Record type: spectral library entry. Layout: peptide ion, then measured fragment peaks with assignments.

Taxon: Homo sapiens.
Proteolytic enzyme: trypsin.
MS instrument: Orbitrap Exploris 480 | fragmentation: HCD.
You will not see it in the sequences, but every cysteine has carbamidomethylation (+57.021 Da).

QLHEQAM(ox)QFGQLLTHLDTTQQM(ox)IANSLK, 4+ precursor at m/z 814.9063
120.081   80 <Imm-F>
147.113   28 <y1>
347.229   26 <y3>
419.181   21 <b7-NH3 2+>
427.694   52 <b7 2+>
436.208   49
451.742   23 <y8-H2O 2+>
460.747   29 <y8 2+>
461.272   31 <y4>
482.720   23 <b8-H2O 2+>
491.724   83 <b8 2+>
524.114   49
532.309   99 <y5>
551.261   26
565.258   35 <b9 2+>
593.769   23 <b10 2+>
645.393   78 <y6>
657.799   32 <b11 2+>
707.347   42 <b6>
714.341   28 <b12 2+>
792.428   72 <y7>
794.655   23
795.155   26
854.382   50 <b7>
903.461   23 <y8-NH3>
915.475   42 <y16 2+>
920.488   74 <y8>
972.017   36 <y17 2+>
982.441   50 <b8>
1003.990   23 <b17 2+>
1033.064   25
1054.513   24 <b18 2+>
1056.045   41 <y19-NH3 2+>
1064.557   100 <y19 2+>
1087.528   26
1096.033   30 <b19-H2O 2+>
1138.092   33 <y20 2+>
1138.593   51 <y20 2+ isotope>
1160.563   29 <b20-NH3 2+>
1199.567   22
Match confidence: 95%